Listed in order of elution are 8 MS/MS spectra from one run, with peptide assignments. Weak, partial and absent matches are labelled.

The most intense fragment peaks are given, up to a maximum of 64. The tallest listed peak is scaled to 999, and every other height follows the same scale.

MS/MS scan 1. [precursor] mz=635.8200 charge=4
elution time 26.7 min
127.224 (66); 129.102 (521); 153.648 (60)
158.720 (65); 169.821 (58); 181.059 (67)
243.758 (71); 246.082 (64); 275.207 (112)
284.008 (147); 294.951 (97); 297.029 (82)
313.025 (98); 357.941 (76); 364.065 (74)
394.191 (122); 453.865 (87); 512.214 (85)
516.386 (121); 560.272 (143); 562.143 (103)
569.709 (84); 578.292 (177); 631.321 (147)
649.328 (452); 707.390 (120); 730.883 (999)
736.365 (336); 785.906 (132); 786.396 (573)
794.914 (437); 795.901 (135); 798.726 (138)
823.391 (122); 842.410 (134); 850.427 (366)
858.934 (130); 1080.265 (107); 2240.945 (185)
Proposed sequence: KQFSSASSQQGQEEKEEDLKKK at M+1, fairly high, 90%
Explained peaks:
275.207	y2+
516.386	y4+
730.883	y12++
794.914	y13++
858.934	y14++
578.292	b5+
649.328	b6+
736.365	b7+
823.391	b8+
129.102	y1-H2O+
785.906	y13-H2O++
786.396	y13-NH3++
850.427	y14-NH3++
631.321	prec-NH3++++

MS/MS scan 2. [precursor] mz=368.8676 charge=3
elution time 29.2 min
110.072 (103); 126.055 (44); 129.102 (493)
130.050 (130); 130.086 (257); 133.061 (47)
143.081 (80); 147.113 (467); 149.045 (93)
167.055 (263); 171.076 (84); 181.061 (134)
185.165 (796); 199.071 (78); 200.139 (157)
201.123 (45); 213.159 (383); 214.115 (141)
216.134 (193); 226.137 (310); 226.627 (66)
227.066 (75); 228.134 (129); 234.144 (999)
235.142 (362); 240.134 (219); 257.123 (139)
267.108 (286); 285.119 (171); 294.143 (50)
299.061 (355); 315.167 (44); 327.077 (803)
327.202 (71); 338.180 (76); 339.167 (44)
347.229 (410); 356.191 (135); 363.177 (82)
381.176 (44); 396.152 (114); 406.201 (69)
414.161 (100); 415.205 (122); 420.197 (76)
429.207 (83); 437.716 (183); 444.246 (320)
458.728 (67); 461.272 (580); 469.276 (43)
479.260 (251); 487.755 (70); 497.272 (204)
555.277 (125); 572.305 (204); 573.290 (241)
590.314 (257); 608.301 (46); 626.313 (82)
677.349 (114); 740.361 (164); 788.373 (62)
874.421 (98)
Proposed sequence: LVNTSENLSK, high, 99%
Explained peaks:
147.113	y1+
234.144	y2+
347.229	y3+
461.272	y4+
590.314	y5+
677.349	y6+
213.159	b2+
327.202	b3+
129.102	y1-H2O+
130.086	y1-NH3+
216.134	y2-H2O+
444.246	y4-NH3+
572.305	y5-H2O+
573.290	y5-NH3+
874.421	y8-H2O+
437.716	y8-H2O++
497.272	b5-H2O+
626.313	b6-H2O+
740.361	b7-H2O+
185.165	a2+
200.139	int(NL-CO)
201.123	int(LS)
228.134	int(NL)
315.167	int(VNT)

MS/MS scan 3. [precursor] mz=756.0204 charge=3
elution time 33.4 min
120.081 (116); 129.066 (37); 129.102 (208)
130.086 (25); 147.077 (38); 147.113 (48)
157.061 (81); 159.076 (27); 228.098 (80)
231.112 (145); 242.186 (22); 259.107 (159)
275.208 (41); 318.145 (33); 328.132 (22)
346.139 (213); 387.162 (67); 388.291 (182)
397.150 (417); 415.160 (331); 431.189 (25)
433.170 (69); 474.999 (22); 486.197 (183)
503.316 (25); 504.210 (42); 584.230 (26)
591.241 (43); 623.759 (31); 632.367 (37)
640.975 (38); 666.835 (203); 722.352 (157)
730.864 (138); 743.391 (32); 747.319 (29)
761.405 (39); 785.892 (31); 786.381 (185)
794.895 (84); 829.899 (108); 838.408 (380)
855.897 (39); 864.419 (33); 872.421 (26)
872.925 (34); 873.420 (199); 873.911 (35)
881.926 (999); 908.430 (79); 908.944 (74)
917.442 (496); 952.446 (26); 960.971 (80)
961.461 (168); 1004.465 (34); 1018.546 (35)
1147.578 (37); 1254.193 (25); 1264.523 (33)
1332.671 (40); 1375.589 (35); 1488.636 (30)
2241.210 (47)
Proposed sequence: (pyro)-QFSSASSQQGQEEKEEDLKK, high, 99%
Explained peaks:
147.113	y1+
275.208	y2+
388.291	y3+
503.316	y4+
632.367	y5+
761.405	y6+
1018.546	y8+
1147.578	y9+
1332.671	y11+
666.835	y11++
730.864	y12++
794.895	y13++
838.408	y14++
881.926	y15++
917.442	y16++
960.971	y17++
640.975	y17+++
1004.465	y18++
259.107	b2+
346.139	b3+
433.170	b4+
504.210	b5+
591.241	b6+
129.102	y1-H2O+
130.086	y1-NH3+
743.391	y6-H2O+
722.352	y12-NH3++
785.892	y13-H2O++
786.381	y13-NH3++
829.899	y14-NH3++
872.925	y15-H2O++
873.420	y15-NH3++
908.430	y16-H2O++
908.944	y16-NH3++
952.446	y17-NH3++
328.132	b3-H2O+
415.160	b4-H2O+
486.197	b5-H2O+
1488.636	b14-NH3+
231.112	a2+
318.145	a3+
159.076	int(SA)
242.186	int(LK)
431.189	int(SSQQ)
120.081	imm F

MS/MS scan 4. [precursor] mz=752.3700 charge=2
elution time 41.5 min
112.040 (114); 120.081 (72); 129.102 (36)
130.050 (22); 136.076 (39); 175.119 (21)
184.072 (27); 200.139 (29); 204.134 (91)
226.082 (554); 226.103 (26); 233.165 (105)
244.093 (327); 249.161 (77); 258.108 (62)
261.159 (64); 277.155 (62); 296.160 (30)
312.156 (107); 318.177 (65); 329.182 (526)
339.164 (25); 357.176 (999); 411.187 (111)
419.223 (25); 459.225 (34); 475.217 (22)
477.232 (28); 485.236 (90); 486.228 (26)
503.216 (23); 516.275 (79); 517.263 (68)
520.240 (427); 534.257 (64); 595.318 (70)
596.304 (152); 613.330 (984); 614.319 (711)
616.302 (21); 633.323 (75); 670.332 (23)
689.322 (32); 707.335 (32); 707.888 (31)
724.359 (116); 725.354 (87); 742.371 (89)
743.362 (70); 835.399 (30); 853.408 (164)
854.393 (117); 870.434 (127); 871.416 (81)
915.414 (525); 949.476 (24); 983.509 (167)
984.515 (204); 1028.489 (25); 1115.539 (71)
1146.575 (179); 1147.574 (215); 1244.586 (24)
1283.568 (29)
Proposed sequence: (carb)-SNIYIQEPPTNGK, fairly high, 90%
Explained peaks:
204.134	y2+
318.177	y3+
419.223	y4+
516.275	y5+
613.330	y6+
742.371	y7+
870.434	y8+
983.509	y9+
1146.575	y10+
129.102	y1-H2O+
595.318	y6-H2O+
596.304	y6-NH3+
724.359	y7-H2O+
725.354	y7-NH3+
853.408	y8-NH3+
503.216	b4-H2O+
616.302	b5-H2O+
743.362	prec-H2O++
296.160	int(PPT)
534.257	int(YIQE)
136.076	imm Y
984.515	y9+ iso1
1147.574	y10+ iso1

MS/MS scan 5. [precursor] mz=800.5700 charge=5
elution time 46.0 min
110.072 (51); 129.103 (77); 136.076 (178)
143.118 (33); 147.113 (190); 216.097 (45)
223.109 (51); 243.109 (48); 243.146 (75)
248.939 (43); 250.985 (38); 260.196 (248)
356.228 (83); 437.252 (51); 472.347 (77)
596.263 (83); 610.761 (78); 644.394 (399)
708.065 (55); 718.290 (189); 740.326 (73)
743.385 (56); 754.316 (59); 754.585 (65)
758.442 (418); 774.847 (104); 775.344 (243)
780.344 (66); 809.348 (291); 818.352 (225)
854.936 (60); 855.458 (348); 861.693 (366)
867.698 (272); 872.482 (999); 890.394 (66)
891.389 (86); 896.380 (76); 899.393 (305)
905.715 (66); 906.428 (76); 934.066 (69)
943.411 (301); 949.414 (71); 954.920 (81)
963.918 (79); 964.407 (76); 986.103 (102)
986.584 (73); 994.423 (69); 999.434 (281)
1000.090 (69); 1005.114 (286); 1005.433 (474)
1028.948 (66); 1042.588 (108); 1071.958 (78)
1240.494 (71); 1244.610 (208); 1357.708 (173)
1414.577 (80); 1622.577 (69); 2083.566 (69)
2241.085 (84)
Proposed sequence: AGSYTSQHSYHSELSYQESFHSSINQGLNNGDLVLK at M+1, low, 40% / AGSYTSQHSYHSELSYQ(deam)ESFHSSINQGLNNGDLVLK, very low, 25% / AGSYTSQHSYHSELSYQESFHSSIN(deam)QGLNNGDLVLK, very low, 15% / AGSYTSQHSYHSELSYQESFHSSINQ(deam)GLNNGDLVLK, very low, 10%
Explained peaks (top candidate):
147.113	y1+
260.196	y2+
472.347	y4+
644.394	y6+
758.442	y7+
872.482	y8+
1042.588	y10+
854.936	y16++
216.097	b3+
718.290	b13++
774.847	b14++
818.352	b15++
963.918	b17++
1071.958	b19++
867.698	b23+++
943.411	b25+++
986.103	b26+++
1005.114	b27+++
129.103	y1-H2O+
855.458	y8-NH3+
809.348	b15-H2O++
891.389	b16-NH3++
954.920	b17-H2O++
243.109	int(NQ)
110.072	imm H
136.076	imm Y
775.344	b14++ iso1

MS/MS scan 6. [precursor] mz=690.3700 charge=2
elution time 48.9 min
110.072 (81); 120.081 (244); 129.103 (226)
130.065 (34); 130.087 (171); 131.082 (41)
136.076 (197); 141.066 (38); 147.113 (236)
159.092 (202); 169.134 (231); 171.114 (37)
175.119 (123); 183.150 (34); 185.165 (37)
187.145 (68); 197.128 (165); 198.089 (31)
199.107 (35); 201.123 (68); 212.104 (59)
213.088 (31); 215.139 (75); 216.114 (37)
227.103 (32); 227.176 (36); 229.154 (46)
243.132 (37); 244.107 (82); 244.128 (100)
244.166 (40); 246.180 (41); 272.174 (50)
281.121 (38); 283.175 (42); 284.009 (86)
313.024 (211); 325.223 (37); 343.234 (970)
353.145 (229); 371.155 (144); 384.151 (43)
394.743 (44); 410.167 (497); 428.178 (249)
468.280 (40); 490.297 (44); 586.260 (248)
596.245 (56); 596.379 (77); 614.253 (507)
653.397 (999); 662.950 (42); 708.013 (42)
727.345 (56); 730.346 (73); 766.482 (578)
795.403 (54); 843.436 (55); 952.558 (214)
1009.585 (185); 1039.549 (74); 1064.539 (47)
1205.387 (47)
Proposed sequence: (pyro)-QTGTGWIGGPVPVK, high, 99%
Explained peaks:
147.113	y1+
246.180	y2+
343.234	y3+
596.379	y6+
653.397	y7+
766.482	y8+
952.558	y9+
1009.585	y10+
213.088	b2+
371.155	b4+
428.178	b5+
614.253	b6+
727.345	b7+
129.103	y1-H2O+
130.087	y1-NH3+
229.154	y2-NH3+
325.223	y3-H2O+
353.145	b4-H2O+
410.167	b5-H2O+
596.245	b6-H2O+
586.260	a6+
169.134	int(PV-CO)
171.114	int(IG)
197.128	int(PV)
212.104	int(GGP)
216.114	int(GW-CO)
244.107	int(GW)
159.092	imm W

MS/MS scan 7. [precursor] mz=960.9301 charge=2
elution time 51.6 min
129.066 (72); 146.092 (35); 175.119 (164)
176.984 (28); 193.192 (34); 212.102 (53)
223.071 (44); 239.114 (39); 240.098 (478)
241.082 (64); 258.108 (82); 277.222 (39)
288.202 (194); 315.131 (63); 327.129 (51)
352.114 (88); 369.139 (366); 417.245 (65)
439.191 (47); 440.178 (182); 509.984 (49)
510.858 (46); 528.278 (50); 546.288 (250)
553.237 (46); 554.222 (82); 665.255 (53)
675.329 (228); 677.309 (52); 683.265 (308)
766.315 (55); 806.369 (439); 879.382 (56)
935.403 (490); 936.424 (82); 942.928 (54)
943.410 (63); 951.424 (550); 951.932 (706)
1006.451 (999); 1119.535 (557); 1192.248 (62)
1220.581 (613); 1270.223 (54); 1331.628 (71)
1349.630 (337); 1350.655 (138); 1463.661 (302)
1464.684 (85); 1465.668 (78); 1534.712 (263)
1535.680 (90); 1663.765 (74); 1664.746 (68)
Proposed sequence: QQEANETLAEMEEELR at M+1, low, 55% / Q(deam)QEANETLAEMEEELR, very low, 35%
Explained peaks (top candidate):
175.119	y1+
288.202	y2+
417.245	y3+
546.288	y4+
675.329	y5+
806.369	y6+
935.403	y7+
1006.451	y8+
1119.535	y9+
1220.581	y10+
1349.630	y11+
1463.661	y12+
1534.712	y13+
528.278	y4-H2O+
1331.628	y11-H2O+
239.114	b2-H2O+
240.098	b2-NH3+
369.139	b3-NH3+
439.191	b4-H2O+
440.178	b4-NH3+
553.237	b5-H2O+
554.222	b5-NH3+
683.265	b6-NH3+
951.424	prec-H2O++
951.932	prec-NH3++
258.108	int(QE)
315.131	int(EAN)

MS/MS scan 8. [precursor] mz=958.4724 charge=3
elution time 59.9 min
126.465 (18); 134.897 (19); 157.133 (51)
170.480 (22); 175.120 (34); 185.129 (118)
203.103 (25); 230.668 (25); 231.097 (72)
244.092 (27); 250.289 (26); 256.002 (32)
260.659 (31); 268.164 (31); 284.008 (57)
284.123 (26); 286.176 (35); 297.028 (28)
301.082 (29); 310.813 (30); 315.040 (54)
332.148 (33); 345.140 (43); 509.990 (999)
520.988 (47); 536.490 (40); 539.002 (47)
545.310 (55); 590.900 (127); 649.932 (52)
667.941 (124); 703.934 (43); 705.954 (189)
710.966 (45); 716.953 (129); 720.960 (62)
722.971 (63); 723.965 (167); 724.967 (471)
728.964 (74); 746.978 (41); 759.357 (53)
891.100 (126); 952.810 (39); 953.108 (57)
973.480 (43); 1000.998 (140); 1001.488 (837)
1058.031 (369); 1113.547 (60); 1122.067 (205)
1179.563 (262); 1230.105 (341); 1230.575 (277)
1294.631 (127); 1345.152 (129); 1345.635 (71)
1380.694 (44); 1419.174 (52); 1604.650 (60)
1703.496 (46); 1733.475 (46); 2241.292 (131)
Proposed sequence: IATETDQIGSEIIEELGEQ(deam)RDQLER, medium, 80% / IATETDQIGSEIIEELGEQRDQ(deam)LER, very low, 5%
Positional isomers that this scan does not fully resolve.
Explained peaks (top candidate):
175.120	y1+
545.310	y4+
1001.488	y17++
1058.031	y18++
1122.067	y19++
1179.563	y20++
1230.105	y21++
1294.631	y22++
1345.152	y23++
185.129	b2+
286.176	b3+
759.357	b7+
1113.547	y9-H2O+
268.164	b3-H2O+
157.133	a2+
952.810	prec-NH3+++
332.148	int(TET)
345.140	int(TDQ)

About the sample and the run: The sample under study is from Homo sapiens. The digestion used trypsin. Ions fragmented via HCD.